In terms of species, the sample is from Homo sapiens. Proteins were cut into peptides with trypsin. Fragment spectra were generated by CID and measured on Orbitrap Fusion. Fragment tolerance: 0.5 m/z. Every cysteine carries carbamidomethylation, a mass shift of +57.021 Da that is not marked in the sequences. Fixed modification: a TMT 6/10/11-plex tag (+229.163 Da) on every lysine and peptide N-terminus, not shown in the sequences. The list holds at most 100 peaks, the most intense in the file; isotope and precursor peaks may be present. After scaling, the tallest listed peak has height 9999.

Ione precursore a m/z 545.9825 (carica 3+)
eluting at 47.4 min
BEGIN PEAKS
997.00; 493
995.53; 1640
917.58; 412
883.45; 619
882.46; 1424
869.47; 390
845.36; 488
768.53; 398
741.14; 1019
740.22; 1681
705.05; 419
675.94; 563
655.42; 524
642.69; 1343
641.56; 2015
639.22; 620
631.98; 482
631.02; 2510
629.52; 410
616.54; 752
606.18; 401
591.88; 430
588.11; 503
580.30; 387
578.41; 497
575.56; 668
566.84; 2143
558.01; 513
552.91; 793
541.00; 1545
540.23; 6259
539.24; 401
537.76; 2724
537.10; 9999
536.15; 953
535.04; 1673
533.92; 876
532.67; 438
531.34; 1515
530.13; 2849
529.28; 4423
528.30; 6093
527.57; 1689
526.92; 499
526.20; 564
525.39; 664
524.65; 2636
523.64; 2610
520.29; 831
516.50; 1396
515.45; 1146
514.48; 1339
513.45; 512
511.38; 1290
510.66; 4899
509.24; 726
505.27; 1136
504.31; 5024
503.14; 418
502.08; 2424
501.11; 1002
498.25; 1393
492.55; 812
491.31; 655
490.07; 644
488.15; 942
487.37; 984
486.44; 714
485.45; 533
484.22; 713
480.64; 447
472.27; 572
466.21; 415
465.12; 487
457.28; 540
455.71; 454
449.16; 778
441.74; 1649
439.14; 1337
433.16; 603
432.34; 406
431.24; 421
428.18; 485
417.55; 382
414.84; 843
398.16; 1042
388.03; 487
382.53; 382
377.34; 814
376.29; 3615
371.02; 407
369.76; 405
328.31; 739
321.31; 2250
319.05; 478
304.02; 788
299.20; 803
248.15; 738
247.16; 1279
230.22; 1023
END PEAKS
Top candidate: HSSNLNLHQK [very strong, 99%]
Mods: only the fixed ones; Monoisotopic mass: 1634.9258 Da; Mass error: -0.1 ppm; Intensity explained: 25%; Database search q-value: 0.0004; Observed mass: 1634.926 Da; Residues the ladder does not order: H1-S2, S3-N4
Fragment annotation: 321.31: y3++, 376.29: y1, 377.34: y1 M+1, 441.74: b6++, 491.31: y6++, 498.25: b7++, 504.31: y2, 505.27: y2 M+1, 540.23: prec-H2O+++, 566.84: b8++, 591.88: y8++, 631.02: b9++, 655.42: b4, 768.53: b5, 882.46: b6, 883.45: b6 M+1, 995.53: b7